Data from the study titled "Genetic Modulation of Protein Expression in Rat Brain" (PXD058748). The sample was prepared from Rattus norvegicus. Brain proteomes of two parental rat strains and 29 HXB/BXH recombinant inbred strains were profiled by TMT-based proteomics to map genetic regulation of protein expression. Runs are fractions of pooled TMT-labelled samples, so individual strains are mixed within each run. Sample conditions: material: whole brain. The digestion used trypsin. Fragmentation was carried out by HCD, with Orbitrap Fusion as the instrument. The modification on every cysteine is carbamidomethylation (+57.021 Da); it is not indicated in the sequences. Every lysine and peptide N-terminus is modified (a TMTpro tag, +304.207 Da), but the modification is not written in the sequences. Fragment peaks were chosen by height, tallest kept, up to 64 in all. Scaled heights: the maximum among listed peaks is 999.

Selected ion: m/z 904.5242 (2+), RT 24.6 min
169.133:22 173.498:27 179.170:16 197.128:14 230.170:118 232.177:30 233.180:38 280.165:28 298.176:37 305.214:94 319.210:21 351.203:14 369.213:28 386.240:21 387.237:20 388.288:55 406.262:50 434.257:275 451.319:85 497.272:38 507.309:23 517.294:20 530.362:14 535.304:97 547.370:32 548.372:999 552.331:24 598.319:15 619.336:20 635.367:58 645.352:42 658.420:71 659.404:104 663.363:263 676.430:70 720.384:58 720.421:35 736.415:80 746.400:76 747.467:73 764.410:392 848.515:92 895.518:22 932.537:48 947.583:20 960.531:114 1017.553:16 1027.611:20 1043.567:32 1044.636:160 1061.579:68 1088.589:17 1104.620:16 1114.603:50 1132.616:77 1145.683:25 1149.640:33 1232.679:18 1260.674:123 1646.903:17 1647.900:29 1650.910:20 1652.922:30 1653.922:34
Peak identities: y1 +K (451.319), y2 +P (548.372), y3 +Q (676.430), y4 +A (747.467), y5 +T (848.515), y6 +V (947.583), y7 +P (1044.636), y8 +T (1145.683), b1 +E (434.257), b2 +T (535.304), b3 +Q (663.363), b4 +T (764.410), b6 +PV (960.531), b7 +T (1061.579), b8 +A (1132.616), b9 +Q (1260.674), y2-H2O (530.362), y3-H2O (658.420), y3-NH3 (659.404), y7-NH3 (1027.611), b2-H2O (517.294), b3-H2O (645.352), b4-H2O (746.400), b7-H2O (1043.567), b8-H2O (1114.603), a1 (406.262), a2 (507.309), a3 (635.367), a4 (736.415), a6 (932.537), a8 (1104.620), a9 (1232.679), parent-H2O++ (895.518), PV-CO internal (169.133), PV internal (197.128), TPV-H2O internal (280.165), TPV internal (298.176), PVTA internal (369.213), PVTAQ internal (497.272), cleaved tag (305.214)
First choice: ETQTPVTAQPK [confident]
PTMs: only the fixed ones
Calculated mass: 1807.0337 Da
Intensity explained: 84%
Bonds covered: 10 of 10
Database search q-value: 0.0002
Taxon: Rattus norvegicus
Measured neutral mass: 1807.034 Da
Stretches of unproven order: none